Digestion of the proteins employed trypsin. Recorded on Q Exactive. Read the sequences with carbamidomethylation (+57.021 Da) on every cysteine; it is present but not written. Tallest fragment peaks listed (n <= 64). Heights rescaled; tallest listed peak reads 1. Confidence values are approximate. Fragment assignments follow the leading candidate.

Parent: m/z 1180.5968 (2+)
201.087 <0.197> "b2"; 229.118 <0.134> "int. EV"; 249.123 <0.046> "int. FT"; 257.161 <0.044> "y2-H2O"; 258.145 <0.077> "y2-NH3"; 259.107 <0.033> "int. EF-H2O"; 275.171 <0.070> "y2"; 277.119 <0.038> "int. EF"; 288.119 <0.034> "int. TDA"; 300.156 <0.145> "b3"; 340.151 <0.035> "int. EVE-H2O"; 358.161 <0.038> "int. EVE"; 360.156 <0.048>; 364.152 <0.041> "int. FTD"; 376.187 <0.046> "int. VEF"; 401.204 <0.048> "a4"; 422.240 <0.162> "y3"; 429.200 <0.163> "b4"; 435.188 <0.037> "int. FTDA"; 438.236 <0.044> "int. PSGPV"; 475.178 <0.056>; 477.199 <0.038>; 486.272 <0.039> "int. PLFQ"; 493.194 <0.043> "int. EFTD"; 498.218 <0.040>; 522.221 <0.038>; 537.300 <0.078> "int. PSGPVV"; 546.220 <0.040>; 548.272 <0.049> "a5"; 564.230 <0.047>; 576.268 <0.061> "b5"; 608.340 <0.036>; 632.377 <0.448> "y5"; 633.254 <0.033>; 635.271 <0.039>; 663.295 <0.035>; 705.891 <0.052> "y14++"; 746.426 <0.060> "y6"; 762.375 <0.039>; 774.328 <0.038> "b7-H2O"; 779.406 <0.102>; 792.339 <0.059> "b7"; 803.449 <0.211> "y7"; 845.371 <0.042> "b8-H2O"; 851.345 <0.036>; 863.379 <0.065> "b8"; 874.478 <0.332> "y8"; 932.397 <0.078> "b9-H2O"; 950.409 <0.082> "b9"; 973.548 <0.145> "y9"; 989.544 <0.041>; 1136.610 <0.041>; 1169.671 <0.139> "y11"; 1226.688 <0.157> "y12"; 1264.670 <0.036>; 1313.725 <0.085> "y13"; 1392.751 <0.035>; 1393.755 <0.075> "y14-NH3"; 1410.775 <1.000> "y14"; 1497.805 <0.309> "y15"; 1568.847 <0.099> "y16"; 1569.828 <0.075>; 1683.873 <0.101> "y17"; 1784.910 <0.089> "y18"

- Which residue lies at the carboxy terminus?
  Lysine (K)

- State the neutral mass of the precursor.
  2359.179 Da, which is the difference m/z − 1.00728 multiplied by 2.

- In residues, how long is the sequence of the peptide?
  Its length is 23 residues.

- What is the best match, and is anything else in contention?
  * AEVEFTDASPSGPVVAGNPLFQK: firm

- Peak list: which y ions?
  y2, y3, y5, y6, y7, y8, y9, y11, y12, y13, y14, y15, y16, y17 and y18.

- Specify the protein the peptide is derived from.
  Succinyl-diaminopimelate desuccinylase (MXAN_6777, Q1CXH9), residues 274 to 296.

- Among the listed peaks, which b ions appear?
  b2, b3, b4, b5, b7, b8 and b9.

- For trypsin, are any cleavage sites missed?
  No missed sites.